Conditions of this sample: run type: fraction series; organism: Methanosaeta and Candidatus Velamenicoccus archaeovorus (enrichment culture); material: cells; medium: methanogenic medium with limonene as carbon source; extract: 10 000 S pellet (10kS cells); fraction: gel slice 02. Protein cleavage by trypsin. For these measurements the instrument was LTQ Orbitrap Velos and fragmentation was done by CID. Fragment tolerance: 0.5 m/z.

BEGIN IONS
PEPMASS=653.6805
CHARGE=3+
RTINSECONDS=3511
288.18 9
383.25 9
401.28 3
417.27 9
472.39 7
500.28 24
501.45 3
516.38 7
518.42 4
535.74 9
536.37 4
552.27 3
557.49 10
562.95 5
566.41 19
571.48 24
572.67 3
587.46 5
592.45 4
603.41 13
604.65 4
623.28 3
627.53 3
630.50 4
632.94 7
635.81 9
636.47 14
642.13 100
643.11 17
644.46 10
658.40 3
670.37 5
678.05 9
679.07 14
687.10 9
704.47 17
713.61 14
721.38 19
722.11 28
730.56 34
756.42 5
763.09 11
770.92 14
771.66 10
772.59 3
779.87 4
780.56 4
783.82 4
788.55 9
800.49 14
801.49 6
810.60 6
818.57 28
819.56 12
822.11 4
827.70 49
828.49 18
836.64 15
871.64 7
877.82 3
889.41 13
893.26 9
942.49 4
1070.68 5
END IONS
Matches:
1. WTLVSAGLNQANTSVEIR [99%]
Mass error: -1.3 ppm; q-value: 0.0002; Neutral mass: 1958.020 Da; Stretches of unproven order: W1-L3, G7-L8, E16-I17
Fragment matches:
mz,ion
827.70,b16-H2O++ or y16-H2O++
730.56,y14++
818.57,y7
571.48,b11++
500.28,b4
566.41,y10++
721.38,y14-H2O++
704.47,y6
836.64,y16++ or b16++
770.92,y15-H2O++
679.07,b13++
800.49,y7-H2O or a8
713.61,b14-H2O++
889.41,y8
603.41,y5
819.56,y7 isotope
763.09,b15-H2O++
557.49,y10-H2O++
383.25,b3-H2O
535.74,b10++
417.27,y3
288.18,b2 or y2
893.26,b17++
678.05,y13-H2O++
687.10,y13++
516.38,y4
587.46,b5
1070.68,b10
779.87,y15++
942.49,b9
401.28,b3
501.45,b4 isotope
658.40,b6